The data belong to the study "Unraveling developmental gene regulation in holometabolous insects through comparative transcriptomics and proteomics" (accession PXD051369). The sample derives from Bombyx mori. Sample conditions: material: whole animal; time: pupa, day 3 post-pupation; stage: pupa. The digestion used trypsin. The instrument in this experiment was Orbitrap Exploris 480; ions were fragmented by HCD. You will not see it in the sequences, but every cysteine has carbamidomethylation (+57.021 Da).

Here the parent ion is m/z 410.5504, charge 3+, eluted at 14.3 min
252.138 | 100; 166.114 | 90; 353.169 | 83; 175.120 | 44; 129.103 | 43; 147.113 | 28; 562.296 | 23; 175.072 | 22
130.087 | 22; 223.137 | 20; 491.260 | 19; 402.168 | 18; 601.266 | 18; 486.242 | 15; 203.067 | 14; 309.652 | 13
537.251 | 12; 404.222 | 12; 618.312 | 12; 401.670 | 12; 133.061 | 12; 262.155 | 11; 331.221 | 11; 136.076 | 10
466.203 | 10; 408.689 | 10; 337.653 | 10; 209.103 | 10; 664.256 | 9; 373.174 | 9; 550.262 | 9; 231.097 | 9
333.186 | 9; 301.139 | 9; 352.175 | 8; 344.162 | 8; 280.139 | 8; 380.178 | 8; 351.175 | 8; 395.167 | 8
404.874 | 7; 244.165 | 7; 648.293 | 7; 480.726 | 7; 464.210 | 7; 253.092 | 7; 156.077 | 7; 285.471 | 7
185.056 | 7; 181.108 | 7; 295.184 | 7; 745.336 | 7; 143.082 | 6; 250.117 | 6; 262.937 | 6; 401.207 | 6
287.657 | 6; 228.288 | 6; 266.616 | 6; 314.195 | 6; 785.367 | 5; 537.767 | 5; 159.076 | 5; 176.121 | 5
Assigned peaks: y2++ at 166.114 | y1 at 175.120 | y3++ at 223.137 | y4++ at 287.657 | y2-NH3 at 314.195 | y2 at 331.221 | y5++ at 352.175 | prec-NH3+++ at 404.874 | y7++ at 480.726 | y8-NH3++ at 550.262 | b6 at 785.367
Putative IDs:
1. IRQEEENRR (secure)
Molecular formula: C48H84N20O18 | Precursor error: +1.7 ppm | Share of listed intensity explained: 22% | Order not shown by the fragments: I1-R2, Q3-E4